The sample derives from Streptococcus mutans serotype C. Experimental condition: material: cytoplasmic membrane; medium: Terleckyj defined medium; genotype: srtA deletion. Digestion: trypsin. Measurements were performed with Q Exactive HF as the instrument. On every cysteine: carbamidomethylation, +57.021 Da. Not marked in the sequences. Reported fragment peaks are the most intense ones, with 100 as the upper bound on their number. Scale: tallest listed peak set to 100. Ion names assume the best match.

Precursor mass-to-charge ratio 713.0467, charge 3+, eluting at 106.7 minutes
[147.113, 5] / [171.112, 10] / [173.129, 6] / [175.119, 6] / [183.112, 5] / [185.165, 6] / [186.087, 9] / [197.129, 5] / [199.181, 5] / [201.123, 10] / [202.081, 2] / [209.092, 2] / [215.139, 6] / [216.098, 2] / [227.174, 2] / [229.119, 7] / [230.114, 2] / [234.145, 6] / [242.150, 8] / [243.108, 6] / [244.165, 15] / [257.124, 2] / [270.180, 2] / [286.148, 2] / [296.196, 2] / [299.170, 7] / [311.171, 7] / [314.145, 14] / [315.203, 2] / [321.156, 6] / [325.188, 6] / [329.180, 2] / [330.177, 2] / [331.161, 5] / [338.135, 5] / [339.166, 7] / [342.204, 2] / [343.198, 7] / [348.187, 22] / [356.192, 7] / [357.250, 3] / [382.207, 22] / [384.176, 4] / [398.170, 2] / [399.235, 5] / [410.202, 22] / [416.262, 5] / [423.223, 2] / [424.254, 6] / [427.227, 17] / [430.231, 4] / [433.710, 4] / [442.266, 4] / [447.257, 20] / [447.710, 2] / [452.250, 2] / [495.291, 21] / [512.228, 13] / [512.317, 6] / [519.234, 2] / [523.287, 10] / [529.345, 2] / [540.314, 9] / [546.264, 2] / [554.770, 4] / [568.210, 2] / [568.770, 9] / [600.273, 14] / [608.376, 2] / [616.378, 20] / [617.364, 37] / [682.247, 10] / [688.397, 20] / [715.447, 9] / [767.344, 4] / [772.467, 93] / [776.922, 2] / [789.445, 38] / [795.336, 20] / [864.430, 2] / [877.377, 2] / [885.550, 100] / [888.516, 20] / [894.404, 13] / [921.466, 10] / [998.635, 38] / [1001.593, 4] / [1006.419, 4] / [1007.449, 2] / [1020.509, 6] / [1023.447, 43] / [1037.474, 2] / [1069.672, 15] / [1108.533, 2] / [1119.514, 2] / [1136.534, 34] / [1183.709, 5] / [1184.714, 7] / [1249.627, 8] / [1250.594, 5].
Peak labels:
147.113	y1 +K
234.145	y2 +S
348.187	y3 +N
447.257	y4 +V
617.364	y6 +GI
688.397	y7 +A
789.445	y8 +T
888.516	y9 +V
1001.593	y10 +L
202.081	b2 +SN
568.210	b5 +DNH
682.247	b6 +N
795.336	b7 +I
398.170	b7^2
894.404	b8 +V
447.710	b8^2
1023.447	b9 +E
512.228	b9^2
1136.534	b10 +L
568.770	b10^2
330.177	y3-H2O
331.161	y3-NH3
430.231	y4-NH3
877.377	b8-NH3
1006.419	b9-NH3
1119.514	b10-NH3
767.344	a7
1108.533	a10
230.114	TAG internal
242.150	AGI internal
270.180	GIV internal
329.180	VTAG internal
342.204	IVE internal
343.198	TAGI internal
Matches:
1. SNDNHNIVELLVTAGIVNSK | almost certain
Modifications: none; Formula: C91H153N27O32; Monoisotopic mass: 2136.1175 Da; Backbone bonds with an ion: 15 of 19; Protein: Tyrosine--tRNA ligase (tyrS, Q8DS44); Position in protein: 348-367; Protein's organism: Streptococcus mutans; Measured neutral mass: 2136.118 Da; Stretches of unproven order: S1-N2, D3-H5, G15-I16